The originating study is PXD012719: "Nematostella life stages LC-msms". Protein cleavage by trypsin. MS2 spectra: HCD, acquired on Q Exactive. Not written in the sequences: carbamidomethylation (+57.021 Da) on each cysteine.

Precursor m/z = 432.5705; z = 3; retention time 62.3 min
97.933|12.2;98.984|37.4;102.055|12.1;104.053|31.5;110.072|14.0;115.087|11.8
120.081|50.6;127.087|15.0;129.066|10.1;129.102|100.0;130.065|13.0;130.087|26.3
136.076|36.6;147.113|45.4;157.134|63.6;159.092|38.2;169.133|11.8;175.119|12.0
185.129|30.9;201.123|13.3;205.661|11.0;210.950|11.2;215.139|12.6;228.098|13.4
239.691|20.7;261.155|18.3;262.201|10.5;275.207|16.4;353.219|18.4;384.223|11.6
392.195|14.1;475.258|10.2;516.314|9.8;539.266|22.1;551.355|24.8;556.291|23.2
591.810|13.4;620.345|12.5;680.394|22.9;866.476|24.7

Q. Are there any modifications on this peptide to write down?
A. No modifications to list.

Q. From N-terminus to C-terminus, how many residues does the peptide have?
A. Its length is 11 residues.

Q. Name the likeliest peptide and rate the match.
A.
* LAGSTWEYLKK, probability 99%

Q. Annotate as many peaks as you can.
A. y_1 +K at 147.113 | y_2 +K at 275.207 | y_4 +YL at 551.355 | y_5 +E at 680.394 | y_6 +W at 866.476 | y_9²⁺ +GST at 556.291 | y_10²⁺ +A at 591.810 | b_2 +LA at 185.129 | y_1-H2O at 129.102 | y_1-NH3 at 130.087 | y_7-H2O²⁺ at 475.258 | a_2 at 157.134 | int. AG at 129.066 | imm(E) at 102.055 | imm(Y) at 136.076 | imm(W) at 159.092

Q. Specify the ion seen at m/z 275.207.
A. The signal at m/z 275.207 corresponds to y_2, namely the last 2 residues (KK), charge 1+.